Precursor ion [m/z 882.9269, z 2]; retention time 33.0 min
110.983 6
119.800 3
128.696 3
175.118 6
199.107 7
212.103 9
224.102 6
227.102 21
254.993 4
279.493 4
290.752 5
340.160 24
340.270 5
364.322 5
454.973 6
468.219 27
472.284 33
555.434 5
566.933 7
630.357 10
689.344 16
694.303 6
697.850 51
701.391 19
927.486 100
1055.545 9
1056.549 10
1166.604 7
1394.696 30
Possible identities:
1. GSPEPNQQPEAGTPSLR (prob. 0.90)
Mods: none; Formula: C73H117N23O28; Explained intensity: 86%; Source protein: Fibroblast growth factor-binding protein 2 (FGFBP2, Q9BYJ0); Observed mass: 1763.839 Da; Residues the ladder does not order: G1-E4, P5-Q7, P9-E10, G12-T13, P14-L16
Annotation:
175.118: y1+
199.107: internal TP
212.103: internal PN
224.102: b3-H2O+
227.102: internal PE
340.160: internal PNQ
468.219: internal PNQQ
472.284: y4+
630.357: y6+
689.344: y13-NH3++
697.850: y13++
701.391: y7+
927.486: y9+
1055.545: y10+
1056.549: y10+ 13C
1394.696: y13+

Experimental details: The specimen is from Homo sapiens. The digestion used trypsin. Precursors were fragmented using HCD.